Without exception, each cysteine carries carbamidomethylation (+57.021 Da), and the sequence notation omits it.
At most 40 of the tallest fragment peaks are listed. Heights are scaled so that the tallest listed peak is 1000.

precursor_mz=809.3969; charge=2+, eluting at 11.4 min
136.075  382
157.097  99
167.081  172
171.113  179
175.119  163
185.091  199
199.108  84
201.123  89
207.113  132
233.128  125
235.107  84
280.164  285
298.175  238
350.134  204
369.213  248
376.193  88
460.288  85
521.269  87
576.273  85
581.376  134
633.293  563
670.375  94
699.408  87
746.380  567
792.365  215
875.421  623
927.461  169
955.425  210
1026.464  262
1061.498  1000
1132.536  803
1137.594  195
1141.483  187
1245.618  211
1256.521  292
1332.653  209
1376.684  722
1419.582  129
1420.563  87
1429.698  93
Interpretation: STPSLAWEIGAENSR, 99%
Mods: none
Chemical formula: C69H108N20O25
Monoisotopic mass: 1616.7794 Da
Precursor error: -0.1 ppm
Backbone bonds with an ion: 11 of 14
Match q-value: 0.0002
Explained peaks: 175.119 (y1), 376.193 (y3), 576.273 (y5), 633.293 (y6), 746.380 (y7), 875.421 (y8), 1061.498 (y9), 1132.536 (y10), 1245.618 (y11), 1332.653 (y12), 1429.698 (y13), 157.097 (int. PS-CO), 167.081 (int. PS-H2O), 171.113 (int. IG), 185.091 (int. PS), 201.123 (int. SL), 280.164 (int. PSL-H2O), 298.175 (int. PSL), 369.213 (int. PSLA)
Another precursor seems to contribute: TPYDDAYYFYGSR [z=2] - 199.108 (b2), 792.365 (y6), 955.425 (y7), 1026.464 (y8), 1256.521 (y10), 1419.582 (y11)

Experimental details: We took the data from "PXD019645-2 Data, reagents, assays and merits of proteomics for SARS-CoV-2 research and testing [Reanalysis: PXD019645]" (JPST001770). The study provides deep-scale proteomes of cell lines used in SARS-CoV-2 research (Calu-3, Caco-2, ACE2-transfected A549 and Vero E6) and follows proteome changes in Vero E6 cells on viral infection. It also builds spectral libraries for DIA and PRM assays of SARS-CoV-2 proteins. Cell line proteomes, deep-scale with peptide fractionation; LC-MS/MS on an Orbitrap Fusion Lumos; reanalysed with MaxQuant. The peptides come from proteins digested with trypsin. Mass spectrometer: Orbitrap Fusion Lumos.